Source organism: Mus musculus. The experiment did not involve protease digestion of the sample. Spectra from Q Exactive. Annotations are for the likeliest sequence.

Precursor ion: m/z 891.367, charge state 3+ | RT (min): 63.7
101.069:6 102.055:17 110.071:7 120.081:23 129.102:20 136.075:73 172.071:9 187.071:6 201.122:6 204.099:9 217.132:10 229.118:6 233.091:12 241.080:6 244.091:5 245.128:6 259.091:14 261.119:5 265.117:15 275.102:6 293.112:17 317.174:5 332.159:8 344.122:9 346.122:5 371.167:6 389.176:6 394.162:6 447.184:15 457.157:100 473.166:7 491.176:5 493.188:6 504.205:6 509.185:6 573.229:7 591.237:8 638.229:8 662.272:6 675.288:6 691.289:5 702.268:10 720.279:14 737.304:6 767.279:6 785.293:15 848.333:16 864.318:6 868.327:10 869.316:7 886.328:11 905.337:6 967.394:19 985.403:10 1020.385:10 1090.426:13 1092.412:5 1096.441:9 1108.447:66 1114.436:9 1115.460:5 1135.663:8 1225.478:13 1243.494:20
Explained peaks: y2 +NA 204.099, y3 +G 261.119, y4 +Q 389.176, y7 +GSE 662.272, y9 +SD 864.318, y11 +PF 1108.447, b2 +YE 293.112, b3 +T 394.162, b4 +D 509.185, b5 +E 638.229, b6 +F 785.293, b8 +TV 985.403, b9 +E 1114.436, b10 +E 1243.494, y2-NH3 187.071, y3-NH3 244.091, y4-H2O 371.167, y11-H2O 1090.426, b2-H2O 275.102, b4-H2O 491.176, b6-H2O 767.279, b7-H2O 868.327, b8-H2O 967.394, b9-H2O 1096.441, b10-H2O 1225.478, a2 265.117, GN internal 172.071, TV internal 201.122, PF-CO internal 217.132, VE internal 229.118, EE-H2O internal 241.080, PF internal 245.128, EE internal 259.091, PFS internal 332.159, ETD internal 346.122, PFSD internal 447.184, TDEF internal 493.188, PFSDG internal 504.205, PFSDGS internal 591.237, imm Q 101.069, imm E 102.055, imm F 120.081, imm Y 136.075
Possible identities:
1. YETDEFTVEEYSAPFSDGSEQGNA: high, 99%
Mods: none; Chemical formula: C115H158N26O48; Backbone bonds with an ion: 14 of 23; From protein: Pregnancy zone protein (Pzp, Q61838); Location: 1472-1495; Species: Mus musculus; Observed mass: 2671.079 Da; Order not fixed by the main ion series: Y1-E2, T7-V8, Y11-A13, P14-F15, S16-D17, G18-E20, N23-A24